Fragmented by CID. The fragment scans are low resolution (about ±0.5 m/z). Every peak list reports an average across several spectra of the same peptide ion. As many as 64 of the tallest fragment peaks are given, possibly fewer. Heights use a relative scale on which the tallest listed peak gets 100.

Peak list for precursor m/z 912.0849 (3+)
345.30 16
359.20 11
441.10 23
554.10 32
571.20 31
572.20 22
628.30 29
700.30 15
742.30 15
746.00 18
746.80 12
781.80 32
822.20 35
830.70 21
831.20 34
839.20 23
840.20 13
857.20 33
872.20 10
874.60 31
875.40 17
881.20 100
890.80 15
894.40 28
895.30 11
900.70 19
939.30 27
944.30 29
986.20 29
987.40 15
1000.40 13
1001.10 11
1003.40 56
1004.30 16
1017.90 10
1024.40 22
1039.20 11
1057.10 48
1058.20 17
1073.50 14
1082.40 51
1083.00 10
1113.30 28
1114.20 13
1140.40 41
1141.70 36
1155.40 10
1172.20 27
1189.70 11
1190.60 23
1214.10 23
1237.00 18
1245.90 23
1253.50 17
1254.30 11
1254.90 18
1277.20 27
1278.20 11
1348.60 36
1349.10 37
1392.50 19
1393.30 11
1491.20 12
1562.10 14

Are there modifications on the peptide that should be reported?
No modifications to list.

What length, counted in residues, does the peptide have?
25 residues long.

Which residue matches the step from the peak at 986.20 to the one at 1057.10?
Measured gap 70.90 versus residue mass 71.04: a match to alanine (A).

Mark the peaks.
359.20 is y3 +DPK; 571.20 is y5 +PD; 628.30 is y6 +G; 742.30 is y7 +N; 857.20 is y8 +D; 986.20 is y9 +E; 1057.10 is y10 +A; 1172.20 is y11 +D; 1017.90 is y19^2; 1254.90 is y23^2; 700.30 is b6; 944.30 is b8 +DE; 1392.50 is b12; 781.80 is b14^2 +VA; 874.60 is b16^2 +DA; 939.30 is b17^2 +E; 1082.40 is b20^2 +DNG; 554.10 is y5-NH3; 1073.50 is b20-H2O^2; 1237.00 is b23-H2O^2; 1039.20 is y10-H2O or b9-H2O; 1058.20 is y10 iso1; 1393.30 is b12 iso1

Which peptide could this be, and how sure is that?
IIMQTLDELGYDVADAEDNGPDDPK - 99%

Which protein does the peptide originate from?
DNA-cytosine methyltransferase (dcm, P0AED9), residues 240 to 264.